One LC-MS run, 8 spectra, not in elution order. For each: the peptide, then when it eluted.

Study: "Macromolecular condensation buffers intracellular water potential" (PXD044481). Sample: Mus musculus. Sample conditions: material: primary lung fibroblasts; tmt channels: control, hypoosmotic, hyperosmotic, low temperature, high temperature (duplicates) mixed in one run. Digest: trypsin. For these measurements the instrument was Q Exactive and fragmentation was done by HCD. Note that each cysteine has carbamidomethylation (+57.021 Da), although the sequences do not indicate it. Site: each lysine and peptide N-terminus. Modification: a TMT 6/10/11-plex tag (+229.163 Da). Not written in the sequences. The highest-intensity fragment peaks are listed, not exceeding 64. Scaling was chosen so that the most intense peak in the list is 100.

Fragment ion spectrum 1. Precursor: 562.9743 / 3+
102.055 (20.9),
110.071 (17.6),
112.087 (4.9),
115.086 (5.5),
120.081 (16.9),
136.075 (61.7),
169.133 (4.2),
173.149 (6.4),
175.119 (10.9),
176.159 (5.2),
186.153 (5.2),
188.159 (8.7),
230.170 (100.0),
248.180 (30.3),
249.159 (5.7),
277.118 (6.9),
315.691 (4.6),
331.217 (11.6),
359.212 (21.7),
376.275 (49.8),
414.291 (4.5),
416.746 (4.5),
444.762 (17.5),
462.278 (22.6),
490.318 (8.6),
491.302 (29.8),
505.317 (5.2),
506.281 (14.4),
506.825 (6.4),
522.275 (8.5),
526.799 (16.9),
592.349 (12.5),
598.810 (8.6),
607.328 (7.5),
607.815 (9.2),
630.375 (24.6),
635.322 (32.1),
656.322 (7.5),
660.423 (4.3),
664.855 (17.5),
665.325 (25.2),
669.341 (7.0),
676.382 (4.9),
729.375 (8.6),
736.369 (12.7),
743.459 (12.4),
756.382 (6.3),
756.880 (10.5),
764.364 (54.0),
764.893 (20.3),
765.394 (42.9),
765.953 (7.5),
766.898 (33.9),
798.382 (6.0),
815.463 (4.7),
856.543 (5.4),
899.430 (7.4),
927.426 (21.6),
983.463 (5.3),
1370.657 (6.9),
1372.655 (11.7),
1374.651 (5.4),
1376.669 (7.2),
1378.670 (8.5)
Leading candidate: EFEEYIRDK 0.99
Fragment annotation: 376.275 y1, 491.302 y2, 462.278 y5++, 526.799 y6++, 664.855 y8++, 359.212 b1, 506.281 b2, 635.322 b3, 764.364 b4, 927.426 b5, 598.810 b7++, 656.322 b8++, 630.375 y3-NH3, 315.691 y3-NH3++, 743.459 y4-NH3, 331.217 a1, 607.328 a3, 736.369 a4, 899.430 a5, 277.118 FE internal, 102.055 immonium E, 112.087 immonium R-NH3, 120.081 immonium F, 136.075 immonium Y, 230.170 intact tag
Elution time: 99.4 minutes

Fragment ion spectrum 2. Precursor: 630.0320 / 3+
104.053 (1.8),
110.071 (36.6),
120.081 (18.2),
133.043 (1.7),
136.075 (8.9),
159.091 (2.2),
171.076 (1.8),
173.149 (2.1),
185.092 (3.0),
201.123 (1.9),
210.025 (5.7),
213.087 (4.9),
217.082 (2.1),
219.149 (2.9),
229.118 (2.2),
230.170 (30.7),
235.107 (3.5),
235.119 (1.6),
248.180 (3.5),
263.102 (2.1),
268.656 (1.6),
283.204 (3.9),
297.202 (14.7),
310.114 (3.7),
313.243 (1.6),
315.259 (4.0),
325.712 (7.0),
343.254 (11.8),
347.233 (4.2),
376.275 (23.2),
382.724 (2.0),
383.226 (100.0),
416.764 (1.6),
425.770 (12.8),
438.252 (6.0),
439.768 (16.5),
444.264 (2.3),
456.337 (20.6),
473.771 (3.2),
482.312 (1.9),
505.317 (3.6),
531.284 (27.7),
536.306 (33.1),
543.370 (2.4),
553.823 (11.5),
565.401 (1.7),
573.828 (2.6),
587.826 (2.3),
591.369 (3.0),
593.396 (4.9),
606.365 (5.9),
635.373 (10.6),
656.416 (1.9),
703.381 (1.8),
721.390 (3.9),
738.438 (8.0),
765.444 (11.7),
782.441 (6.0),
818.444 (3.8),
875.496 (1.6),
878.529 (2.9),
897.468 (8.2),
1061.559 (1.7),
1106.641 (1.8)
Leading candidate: ILHGDLIDFVCK 0.99
Fragment annotation: 376.275 y1, 536.306 y2, 268.656 y2++, 635.373 y3, 782.441 y4, 897.468 y5, 343.254 b1, 456.337 b2, 593.396 b3, 297.202 b3++, 325.712 b4++, 765.444 b5, 383.226 b5++, 878.529 b6, 439.768 b6++, 1106.641 b8, 553.823 b8++, 315.259 a1, 565.401 a3, 201.123 DL-CO internal, 229.118 DL internal, 235.107 DF-CO internal, 263.102 DF internal, 310.114 HGD internal, 110.071 immonium H, 120.081 immonium F, 133.043 immonium C(cam), 230.170 intact tag
Elution time: 141.1 minutes

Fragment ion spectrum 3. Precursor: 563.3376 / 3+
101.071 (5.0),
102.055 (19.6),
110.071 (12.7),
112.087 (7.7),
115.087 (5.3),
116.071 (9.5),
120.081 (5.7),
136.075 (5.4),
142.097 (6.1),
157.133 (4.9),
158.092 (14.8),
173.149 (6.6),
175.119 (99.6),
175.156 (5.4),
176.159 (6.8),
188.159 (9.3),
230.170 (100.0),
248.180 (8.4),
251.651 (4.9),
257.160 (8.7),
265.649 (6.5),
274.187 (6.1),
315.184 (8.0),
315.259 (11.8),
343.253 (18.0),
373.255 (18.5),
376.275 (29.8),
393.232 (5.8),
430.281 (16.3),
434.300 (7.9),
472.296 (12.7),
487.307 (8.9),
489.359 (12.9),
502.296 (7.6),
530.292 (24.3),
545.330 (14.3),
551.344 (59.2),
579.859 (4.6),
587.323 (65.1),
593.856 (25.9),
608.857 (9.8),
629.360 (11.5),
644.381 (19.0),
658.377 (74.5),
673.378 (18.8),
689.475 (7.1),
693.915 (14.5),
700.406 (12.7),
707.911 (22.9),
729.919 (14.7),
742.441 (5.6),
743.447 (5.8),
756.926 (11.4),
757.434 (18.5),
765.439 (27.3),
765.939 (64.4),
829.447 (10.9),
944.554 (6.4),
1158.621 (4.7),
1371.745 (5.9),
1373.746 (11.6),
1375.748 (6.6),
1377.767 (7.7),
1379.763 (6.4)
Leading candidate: IEDLEKEVVR 0.99
Fragment annotation: 175.119 y1, 274.187 y2, 373.255 y3, 502.296 y4, 251.651 y4++, 430.281 y5++, 551.344 y7++, 608.857 y8++, 673.378 y9++, 343.253 b1, 472.296 b2, 587.323 b3, 700.406 b4, 829.447 b5, 593.856 b6++, 658.377 b7++, 707.911 b8++, 158.092 y1-NH3, 257.160 y2-NH3, 315.259 a1, 487.307 EK internal, 102.055 immonium E, 112.087 immonium R-NH3, 230.170 intact tag
Elution time: 108.3 minutes

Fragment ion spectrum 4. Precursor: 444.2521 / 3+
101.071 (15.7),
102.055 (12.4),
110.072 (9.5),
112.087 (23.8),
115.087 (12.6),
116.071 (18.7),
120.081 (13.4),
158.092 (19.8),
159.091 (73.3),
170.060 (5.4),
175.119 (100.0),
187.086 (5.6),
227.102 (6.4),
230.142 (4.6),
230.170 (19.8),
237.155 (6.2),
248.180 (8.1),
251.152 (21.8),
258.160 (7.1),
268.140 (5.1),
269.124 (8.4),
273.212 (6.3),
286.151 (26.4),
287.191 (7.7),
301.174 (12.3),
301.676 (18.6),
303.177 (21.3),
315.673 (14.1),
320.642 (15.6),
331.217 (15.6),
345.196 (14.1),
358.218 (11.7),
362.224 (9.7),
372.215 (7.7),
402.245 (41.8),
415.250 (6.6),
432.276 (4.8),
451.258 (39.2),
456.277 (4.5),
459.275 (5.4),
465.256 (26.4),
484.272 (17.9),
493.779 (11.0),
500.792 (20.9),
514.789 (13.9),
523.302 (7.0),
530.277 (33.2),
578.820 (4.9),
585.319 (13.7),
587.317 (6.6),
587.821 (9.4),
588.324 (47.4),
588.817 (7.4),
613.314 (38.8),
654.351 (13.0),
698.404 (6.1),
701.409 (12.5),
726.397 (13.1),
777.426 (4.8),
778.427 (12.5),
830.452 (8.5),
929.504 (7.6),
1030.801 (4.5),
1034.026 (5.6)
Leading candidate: DRELWVQR 0.99
Fragment annotation: 175.119 y1, 303.177 y2, 402.245 y3, 588.324 y4, 701.409 y5, 830.452 y6, 493.779 y7++, 345.196 b1, 251.152 b2++, 315.673 b3++, 372.215 b4++, 929.504 b5, 465.256 b5++, 514.789 b6++, 578.820 b7++, 158.092 y1-NH3, 286.151 y2-NH3, 484.272 b2-NH3, 613.314 b3-NH3, 726.397 b4-NH3, 101.071 immonium Q, 102.055 immonium E, 112.087 immonium R-NH3, 159.091 immonium W, 230.170 intact tag
Elution time: 69.1 minutes

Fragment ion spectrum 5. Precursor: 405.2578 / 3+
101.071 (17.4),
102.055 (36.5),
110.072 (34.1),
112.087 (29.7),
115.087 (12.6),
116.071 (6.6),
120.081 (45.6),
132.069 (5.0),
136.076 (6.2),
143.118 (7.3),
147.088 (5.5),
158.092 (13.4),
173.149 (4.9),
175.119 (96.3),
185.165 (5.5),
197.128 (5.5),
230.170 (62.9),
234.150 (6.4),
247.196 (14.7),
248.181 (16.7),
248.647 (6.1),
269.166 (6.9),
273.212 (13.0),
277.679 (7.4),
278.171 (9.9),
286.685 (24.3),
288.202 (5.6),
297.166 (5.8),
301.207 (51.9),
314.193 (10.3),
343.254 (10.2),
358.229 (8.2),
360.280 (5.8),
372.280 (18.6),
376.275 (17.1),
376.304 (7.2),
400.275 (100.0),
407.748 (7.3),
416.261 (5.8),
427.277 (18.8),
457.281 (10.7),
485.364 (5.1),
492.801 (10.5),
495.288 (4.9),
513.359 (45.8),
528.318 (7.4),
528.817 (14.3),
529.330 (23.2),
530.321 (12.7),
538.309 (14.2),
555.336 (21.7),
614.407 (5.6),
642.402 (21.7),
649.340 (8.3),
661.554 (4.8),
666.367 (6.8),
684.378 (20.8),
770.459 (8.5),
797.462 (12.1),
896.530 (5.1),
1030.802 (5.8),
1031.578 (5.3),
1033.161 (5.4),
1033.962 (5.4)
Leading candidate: AVLEQLRR 0.99
Fragment annotation: 175.119 y1, 286.685 y4++, 407.748 y6++, 457.281 y7++, 301.207 b1, 400.275 b2, 513.359 b3, 642.402 b4, 770.459 b5, 158.092 y1-NH3, 314.193 y2-NH3, 427.277 y3-NH3, 555.336 y4-NH3, 278.171 y4-NH3++, 684.378 y5-NH3, 797.462 y6-NH3, 896.530 y7-NH3, 273.212 a1, 372.280 a2, 485.364 a3, 614.407 a4, 101.071 immonium Q, 102.055 immonium E, 112.087 immonium R-NH3, 230.170 intact tag
Elution time: 75.2 minutes

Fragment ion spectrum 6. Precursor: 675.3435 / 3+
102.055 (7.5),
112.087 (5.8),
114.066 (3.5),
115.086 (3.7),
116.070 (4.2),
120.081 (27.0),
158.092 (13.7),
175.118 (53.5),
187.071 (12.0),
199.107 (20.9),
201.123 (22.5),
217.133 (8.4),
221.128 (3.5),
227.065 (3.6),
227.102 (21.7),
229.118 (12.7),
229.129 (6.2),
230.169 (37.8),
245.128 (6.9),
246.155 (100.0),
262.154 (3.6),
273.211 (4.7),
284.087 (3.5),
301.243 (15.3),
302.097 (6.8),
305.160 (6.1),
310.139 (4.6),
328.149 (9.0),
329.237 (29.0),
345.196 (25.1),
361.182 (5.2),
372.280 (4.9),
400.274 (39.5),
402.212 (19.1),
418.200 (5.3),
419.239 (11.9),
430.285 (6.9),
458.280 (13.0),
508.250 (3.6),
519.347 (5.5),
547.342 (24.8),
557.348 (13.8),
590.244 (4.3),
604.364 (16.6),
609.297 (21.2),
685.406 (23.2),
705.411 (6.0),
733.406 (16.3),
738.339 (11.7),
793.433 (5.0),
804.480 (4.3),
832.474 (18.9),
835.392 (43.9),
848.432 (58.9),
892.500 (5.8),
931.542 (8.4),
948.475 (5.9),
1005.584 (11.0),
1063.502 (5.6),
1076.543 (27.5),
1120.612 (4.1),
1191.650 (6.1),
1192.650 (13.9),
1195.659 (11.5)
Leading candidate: VAFGEDIDLPETFDAR 0.99
Fragment annotation: 175.118 y1, 246.155 y2, 361.182 y3, 508.250 y4, 609.297 y5, 738.339 y6, 835.392 y7, 418.200 y7++, 948.475 y8, 1063.502 y9, 329.237 b1, 400.274 b2, 547.342 b3, 604.364 b4, 733.406 b5, 848.432 b6, 1076.543 b8, 158.092 y1-NH3, 229.129 y2-NH3, 301.243 a1, 372.280 a2, 519.347 a3, 705.411 a5, 187.071 GE internal, 199.107 PE-CO internal, 201.123 DI-CO internal, 227.102 PE internal, 229.118 DI internal, 284.087 GED-H2O internal, 302.097 GED internal, 310.139 PET-H2O internal, 328.149 PET internal, 590.244 PETFD internal, 102.055 immonium E, 112.087 immonium R-NH3, 120.081 immonium F, 230.169 intact tag
Another precursor seems to contribute: DIVQFVPFR [z=2] - 419.239 y3, 458.280 b2, 557.348 b3, 685.406 b4, 793.433 y6, 832.474 b5, 892.500 y7, 931.542 b6, 1005.584 y8
Elution time: 139.8 minutes

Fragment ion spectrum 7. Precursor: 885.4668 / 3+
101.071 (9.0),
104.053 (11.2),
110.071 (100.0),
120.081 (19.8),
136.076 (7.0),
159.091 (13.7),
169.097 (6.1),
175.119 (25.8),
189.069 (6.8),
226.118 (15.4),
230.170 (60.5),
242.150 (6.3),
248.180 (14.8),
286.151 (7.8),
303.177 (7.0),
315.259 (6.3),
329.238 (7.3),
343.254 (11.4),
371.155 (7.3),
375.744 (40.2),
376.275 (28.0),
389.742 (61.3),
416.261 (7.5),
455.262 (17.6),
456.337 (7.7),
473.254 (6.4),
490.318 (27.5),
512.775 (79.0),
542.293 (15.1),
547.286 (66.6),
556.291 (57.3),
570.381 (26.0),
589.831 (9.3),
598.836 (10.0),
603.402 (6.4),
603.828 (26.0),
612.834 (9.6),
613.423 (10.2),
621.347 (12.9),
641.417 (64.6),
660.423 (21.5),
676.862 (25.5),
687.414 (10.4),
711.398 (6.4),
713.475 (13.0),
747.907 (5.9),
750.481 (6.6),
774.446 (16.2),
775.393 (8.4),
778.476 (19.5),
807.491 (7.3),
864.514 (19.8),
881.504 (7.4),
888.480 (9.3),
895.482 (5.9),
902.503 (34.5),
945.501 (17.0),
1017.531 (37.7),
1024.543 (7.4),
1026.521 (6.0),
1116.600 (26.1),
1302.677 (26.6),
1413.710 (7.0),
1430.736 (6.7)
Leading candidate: ILNAHMDSLQWVDQSSALLQR 0.99
Fragment annotation: 175.119 y1, 303.177 y2, 416.261 y3, 687.414 y6, 774.446 y7, 902.503 y8, 1017.531 y9, 1116.600 y10, 1302.677 y11, 1430.736 y12, 343.254 b1, 456.337 b2, 570.381 b3, 641.417 b4, 778.476 b5, 389.742 b5++, 455.262 b6++, 1024.543 b7, 512.775 b7++, 556.291 b8++, 612.834 b9++, 676.862 b10++, 286.151 y2-NH3, 1413.710 y12-NH3, 547.286 b8-H2O++, 603.828 b9-H2O++, 315.259 a1, 613.423 a4, 750.481 a5, 242.150 LQ internal, 101.071 immonium Q, 104.053 immonium M, 110.071 immonium H, 159.091 immonium W, 230.170 intact tag
Elution time: 141.4 minutes

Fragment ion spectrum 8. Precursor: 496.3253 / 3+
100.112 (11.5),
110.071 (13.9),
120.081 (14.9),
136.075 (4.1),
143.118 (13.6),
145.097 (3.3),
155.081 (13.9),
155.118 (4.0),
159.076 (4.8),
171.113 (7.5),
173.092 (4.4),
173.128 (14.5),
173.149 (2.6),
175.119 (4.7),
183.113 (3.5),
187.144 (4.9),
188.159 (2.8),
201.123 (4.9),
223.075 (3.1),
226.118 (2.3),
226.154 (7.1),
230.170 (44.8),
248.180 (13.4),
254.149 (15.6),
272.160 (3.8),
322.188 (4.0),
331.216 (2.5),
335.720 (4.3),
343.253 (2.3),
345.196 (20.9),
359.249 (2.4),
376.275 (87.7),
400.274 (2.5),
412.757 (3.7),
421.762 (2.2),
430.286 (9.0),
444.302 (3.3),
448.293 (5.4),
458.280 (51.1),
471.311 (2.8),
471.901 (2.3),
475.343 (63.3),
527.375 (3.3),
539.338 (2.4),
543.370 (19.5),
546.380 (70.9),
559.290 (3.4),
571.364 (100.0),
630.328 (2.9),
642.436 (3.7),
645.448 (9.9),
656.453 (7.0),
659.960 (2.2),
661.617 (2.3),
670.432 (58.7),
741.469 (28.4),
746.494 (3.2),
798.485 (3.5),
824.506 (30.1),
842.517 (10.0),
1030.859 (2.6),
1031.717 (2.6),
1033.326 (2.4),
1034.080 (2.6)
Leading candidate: DLIVATVAVK 0.99
Fragment annotation: 376.275 y1, 475.343 y2, 546.380 y3, 645.448 y4, 746.494 y5, 345.196 b1, 458.280 b2, 571.364 b3, 670.432 b4, 741.469 b5, 842.517 b6, 359.249 y1-NH3, 824.506 b6-H2O, 430.286 a2, 543.370 a3, 642.436 a4, 143.118 VA-CO internal, 145.097 AT-CO internal, 155.081 AT-H2O internal, 171.113 VA internal, 173.092 AT internal, 173.128 TV-CO internal, 183.113 TV-H2O internal, 201.123 TV internal, 254.149 VAT-H2O internal, 272.160 VAT internal, 230.170 intact tag
Elution time: 125.0 minutes